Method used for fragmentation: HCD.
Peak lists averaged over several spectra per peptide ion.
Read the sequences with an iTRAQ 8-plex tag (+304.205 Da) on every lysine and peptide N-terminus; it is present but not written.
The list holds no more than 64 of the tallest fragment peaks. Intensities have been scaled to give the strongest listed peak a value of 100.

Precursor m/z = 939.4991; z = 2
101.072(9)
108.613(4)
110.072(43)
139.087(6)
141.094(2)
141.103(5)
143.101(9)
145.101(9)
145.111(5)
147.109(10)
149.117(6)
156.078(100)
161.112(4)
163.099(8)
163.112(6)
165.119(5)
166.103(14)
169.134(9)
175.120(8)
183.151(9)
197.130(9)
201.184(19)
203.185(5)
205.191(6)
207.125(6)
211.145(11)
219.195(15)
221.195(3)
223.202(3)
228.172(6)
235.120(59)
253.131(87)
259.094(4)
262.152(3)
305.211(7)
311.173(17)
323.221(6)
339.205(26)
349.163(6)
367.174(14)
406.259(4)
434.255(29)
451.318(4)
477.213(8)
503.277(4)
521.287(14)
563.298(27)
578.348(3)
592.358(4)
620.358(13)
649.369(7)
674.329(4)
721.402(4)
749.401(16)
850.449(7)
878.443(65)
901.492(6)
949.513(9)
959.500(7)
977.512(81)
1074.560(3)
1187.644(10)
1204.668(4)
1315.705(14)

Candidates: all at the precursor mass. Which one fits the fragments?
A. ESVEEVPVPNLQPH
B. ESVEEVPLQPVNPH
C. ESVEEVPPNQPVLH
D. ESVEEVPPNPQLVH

B fits best. Looking at matched b and y ions, we get 10 for A, 14 for B, 9 for C and 9 for D.

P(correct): 0.99
Explained peaks: y1 = 156.078 | y2 = 253.131 | y3 = 367.174 | y5 = 563.298 | y8 = 901.492 | b1 = 434.255 | b2 = 521.287 | b3 = 620.358 | b4 = 749.401 | b5 = 878.443 | b6 = 977.512 | b7 = 1074.560 | b8 = 1187.644 | b9 = 1315.705 | y2-H2O = 235.120 | y3-H2O = 349.163 | y6-NH3 = 674.329 | b2-H2O = 503.277 | b6-H2O = 959.500 | a1 = 406.259 | a3 = 592.358 | a4 = 721.402 | a5 = 850.449 | a6 = 949.513 | internal VP-CO = 169.134 | internal PL-CO = 183.151 | internal VP = 197.130 | internal PL = 211.145 | internal EE = 259.094 | internal PVN = 311.173 | internal PLQ = 339.205 | internal PLQPVN = 649.369 | immonium Q = 101.072 | immonium H = 110.072 | cleaved tag = 305.211